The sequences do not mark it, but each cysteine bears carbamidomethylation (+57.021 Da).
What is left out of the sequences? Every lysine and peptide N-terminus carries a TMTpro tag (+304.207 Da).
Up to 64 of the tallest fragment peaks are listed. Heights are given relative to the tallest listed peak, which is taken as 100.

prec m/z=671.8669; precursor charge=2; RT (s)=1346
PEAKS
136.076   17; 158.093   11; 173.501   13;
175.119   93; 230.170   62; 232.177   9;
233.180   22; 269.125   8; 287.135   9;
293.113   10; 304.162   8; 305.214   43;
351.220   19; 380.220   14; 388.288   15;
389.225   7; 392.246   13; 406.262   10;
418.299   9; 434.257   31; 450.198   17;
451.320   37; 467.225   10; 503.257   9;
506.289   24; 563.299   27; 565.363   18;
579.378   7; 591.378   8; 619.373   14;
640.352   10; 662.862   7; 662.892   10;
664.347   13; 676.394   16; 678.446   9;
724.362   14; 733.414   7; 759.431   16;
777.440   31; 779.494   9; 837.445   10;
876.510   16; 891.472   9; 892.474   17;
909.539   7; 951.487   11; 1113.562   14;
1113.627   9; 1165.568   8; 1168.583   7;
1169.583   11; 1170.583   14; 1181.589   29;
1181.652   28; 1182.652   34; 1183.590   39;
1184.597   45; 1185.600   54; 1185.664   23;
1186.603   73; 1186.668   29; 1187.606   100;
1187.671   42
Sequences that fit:
1. SNIGTVYER, probability 99%
Mass error: -1.5 ppm
Source protein: MAP kinase-activating death domain protein (Madd, O08873)
Order taken from the database: none
Assigned peaks:
- y1, 175.119
- y2, 304.162
- y3, 467.225
- y6, 724.362
- y7, 837.445
- y8, 951.487
- b1, 392.246
- b2, 506.289
- b3, 619.373
- b4, 676.394
- b5, 777.440
- b6, 876.510
- y1-NH3, 158.093
- y2-NH3, 287.135
- y3-NH3, 450.198
- b5-H2O, 759.431
- a3, 591.378
- p-H2O++, 662.862
- immonium Y, 136.076
- tag ion, 305.214

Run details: Biological source: Rattus norvegicus. The sample: material: whole brain. The sample was digested using trypsin. Instrument used: Orbitrap Fusion. Fragmentation used: HCD.